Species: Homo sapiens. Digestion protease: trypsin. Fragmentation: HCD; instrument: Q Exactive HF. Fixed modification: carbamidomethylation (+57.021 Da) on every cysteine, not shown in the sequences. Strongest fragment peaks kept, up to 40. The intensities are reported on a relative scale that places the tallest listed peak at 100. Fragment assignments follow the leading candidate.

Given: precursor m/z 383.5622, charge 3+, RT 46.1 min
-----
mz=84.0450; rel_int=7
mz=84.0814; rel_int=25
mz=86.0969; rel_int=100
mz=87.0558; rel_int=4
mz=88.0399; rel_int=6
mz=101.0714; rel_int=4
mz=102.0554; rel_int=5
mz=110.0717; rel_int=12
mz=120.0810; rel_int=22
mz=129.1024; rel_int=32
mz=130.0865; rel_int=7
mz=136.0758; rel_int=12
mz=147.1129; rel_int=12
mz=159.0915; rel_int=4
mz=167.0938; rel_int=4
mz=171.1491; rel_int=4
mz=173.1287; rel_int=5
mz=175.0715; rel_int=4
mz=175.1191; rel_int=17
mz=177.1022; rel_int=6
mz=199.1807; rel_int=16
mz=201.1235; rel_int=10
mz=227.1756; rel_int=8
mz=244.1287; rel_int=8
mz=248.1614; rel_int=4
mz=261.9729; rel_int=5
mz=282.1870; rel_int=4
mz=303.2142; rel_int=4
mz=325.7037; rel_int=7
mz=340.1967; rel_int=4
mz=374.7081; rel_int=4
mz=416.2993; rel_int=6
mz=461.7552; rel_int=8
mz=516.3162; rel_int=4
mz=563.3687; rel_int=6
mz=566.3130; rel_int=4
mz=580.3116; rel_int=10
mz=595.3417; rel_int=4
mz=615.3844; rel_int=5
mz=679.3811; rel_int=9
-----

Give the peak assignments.
175.12 y1
580.31 y4
679.38 y5
340.20 y5 2+
461.76 y7 2+
227.18 b2
199.18 a2
173.13 int LS-CO
201.12 int LS
84.05 imm. E-H2O
86.10 imm. L/I
102.06 imm. E
136.08 imm. Y

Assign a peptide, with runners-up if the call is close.
ILSRVYELR - 0.90

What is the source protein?
Protein FAM200B (FAM200B, P0CF97), residues 394 to 402.